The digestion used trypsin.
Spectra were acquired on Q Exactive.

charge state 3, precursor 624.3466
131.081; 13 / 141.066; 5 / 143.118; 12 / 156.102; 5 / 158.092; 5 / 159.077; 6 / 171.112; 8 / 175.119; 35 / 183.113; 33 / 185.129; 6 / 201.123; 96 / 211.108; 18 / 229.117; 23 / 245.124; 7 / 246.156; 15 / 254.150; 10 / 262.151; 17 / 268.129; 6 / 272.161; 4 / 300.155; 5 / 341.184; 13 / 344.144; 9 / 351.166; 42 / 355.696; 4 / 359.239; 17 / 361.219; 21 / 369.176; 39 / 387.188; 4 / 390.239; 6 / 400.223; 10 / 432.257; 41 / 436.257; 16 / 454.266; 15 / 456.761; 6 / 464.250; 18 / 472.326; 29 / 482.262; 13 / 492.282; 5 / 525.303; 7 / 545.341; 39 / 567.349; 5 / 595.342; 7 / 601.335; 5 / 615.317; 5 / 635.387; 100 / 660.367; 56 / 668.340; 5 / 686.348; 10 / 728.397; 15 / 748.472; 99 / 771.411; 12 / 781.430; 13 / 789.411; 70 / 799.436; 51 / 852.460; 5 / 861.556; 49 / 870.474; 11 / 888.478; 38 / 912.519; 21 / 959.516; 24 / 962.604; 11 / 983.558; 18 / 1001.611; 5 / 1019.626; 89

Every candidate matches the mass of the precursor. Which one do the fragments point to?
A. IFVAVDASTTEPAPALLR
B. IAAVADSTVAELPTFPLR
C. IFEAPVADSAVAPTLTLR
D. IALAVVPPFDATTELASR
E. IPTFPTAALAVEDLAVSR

Best fit: E
How many b and y ions does each candidate match? 2 for A, 2 for B, 2 for C, 3 for D and 13 for E.

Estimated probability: 99%
Peak identities:
y1 175.119
y2 262.151
y3 361.219
y4 432.257
y5 545.341
y6 660.367
y7 789.411
y8 888.478
y9 959.516
b7 728.397
b8 799.436
b9 912.519
b10 983.558
y1-NH3 158.092
y2-NH3 245.124
y8-H2O 870.474
b8-H2O 781.430
int AVE 300.155
int PTAA 341.184
int VED 344.144
int PTAAL 454.266
int PTAALA 525.303
int PTFPTA 615.317